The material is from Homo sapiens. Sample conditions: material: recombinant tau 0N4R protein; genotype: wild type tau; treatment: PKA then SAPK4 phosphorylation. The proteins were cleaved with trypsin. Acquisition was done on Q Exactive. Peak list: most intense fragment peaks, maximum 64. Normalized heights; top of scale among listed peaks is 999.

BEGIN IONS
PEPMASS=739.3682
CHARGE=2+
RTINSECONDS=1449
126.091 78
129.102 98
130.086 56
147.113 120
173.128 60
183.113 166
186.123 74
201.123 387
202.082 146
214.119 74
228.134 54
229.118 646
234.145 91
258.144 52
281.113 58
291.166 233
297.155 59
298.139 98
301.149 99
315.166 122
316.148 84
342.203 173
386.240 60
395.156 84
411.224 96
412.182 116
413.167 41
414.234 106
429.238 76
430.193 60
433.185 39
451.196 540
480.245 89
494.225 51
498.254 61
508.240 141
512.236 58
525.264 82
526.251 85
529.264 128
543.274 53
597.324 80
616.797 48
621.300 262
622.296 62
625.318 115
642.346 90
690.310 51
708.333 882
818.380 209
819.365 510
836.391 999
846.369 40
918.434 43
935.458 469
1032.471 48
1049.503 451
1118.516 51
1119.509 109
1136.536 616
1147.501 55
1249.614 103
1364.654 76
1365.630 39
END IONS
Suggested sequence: LDLSNVQSK[Acetyl]C[Carbamidomethyl]GSK 0.90
Elemental formula: C60H104N18O23S
Mass error: -1.6 ppm
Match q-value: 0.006
From protein: Microtubule-associated protein tau (MAPT, P10636)
Location: 599-611
Organism: Homo sapiens
Order not shown by the fragments: none
Matched peaks: immonium K(ac)-NH3 126.091 | y1-H2O 129.102 | y1-NH3 130.086 | y1 147.113 | int NV-CO 186.123 | a2 201.123 | int SN 202.082 | int NV 214.119 | int VQ 228.134 | b2 229.118 | y2 234.145 | int SK[Acetyl] 258.144 | y3 291.166 | int LSN-H2O 297.155 | int DLS-H2O 298.139 | int SNV 301.149 | int LSN 315.166 | int DLS 316.148 | b3 342.203 | b4-H2O 411.224 | int LSNV 414.234 | b4 429.238 | int DLSN 430.193 | y4-H2O 433.185 | y4 451.196 | y9++ 525.264 | b5-NH3 526.251 | b5 543.274 | y11-NH3++ 616.797 | y5 621.300 | y11++ 625.318 | b6 642.346 | y6 708.333 | y7-H2O 818.380 | y7-NH3 819.365 | y7 836.391 | y8-NH3 918.434 | y8 935.458 | y9-NH3 1032.471 | y9 1049.503 | y10-H2O 1118.516 | y10-NH3 1119.509 | y10 1136.536 | y11 1249.614 | y12 1364.654